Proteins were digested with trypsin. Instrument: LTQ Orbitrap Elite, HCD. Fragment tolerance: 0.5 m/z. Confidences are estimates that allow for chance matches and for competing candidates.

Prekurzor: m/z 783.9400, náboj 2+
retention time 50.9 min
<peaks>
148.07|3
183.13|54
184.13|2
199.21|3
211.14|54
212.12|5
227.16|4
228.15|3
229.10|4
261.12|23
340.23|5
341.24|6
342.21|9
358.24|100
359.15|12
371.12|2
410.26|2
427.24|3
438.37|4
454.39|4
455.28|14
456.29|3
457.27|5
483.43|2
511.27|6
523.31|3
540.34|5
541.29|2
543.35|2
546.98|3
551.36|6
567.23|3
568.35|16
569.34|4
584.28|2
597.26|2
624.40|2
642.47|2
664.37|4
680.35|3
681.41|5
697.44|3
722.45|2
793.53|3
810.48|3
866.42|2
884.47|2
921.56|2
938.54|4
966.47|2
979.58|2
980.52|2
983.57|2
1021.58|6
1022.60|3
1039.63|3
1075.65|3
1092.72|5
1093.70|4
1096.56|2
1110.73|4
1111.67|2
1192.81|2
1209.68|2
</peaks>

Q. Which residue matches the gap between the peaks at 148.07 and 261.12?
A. A residue mass of 113.08, that of leucine or isoleucine (L/I), matches the observed gap of 113.05.

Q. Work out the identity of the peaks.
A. y1+ +E at 148.07 | y2+ +L at 261.12 | y3+ +P at 358.24 | y4+ +V at 457.27 | b2+ +II at 227.16 | b3+ +N at 341.24 | b4+ +N at 455.28 | b5+ +I at 568.35 | b6+ +L at 681.41 | b7+ +E at 810.48 | b8+ +Q at 938.54 | b9+ +T at 1039.63 | b10+ +A at 1110.73 | y3-H2O+ at 340.23 | b4-NH3+ at 438.37 | b5-NH3+ at 551.36 | b6-NH3+ at 664.37 | b7-NH3+ at 793.53 | b8-NH3+ at 921.56 | b9-H2O+ at 1021.58 | a2+ at 199.21 | a4+ at 427.24 | a5+ at 540.34 | y3+ iso1 at 359.15 | b4+ iso1 at 456.29 | b5+ iso1 at 569.34 | b10+ iso1 at 1111.67

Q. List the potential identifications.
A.
* IINNILEQTAVPLE [99%]

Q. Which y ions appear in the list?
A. y1, y2, y3 and y4.

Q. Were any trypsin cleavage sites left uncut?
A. Count: 0.

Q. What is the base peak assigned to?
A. The signal at m/z 358.24 corresponds to y3+, namely the last 3 residues (PLE), charge 1+.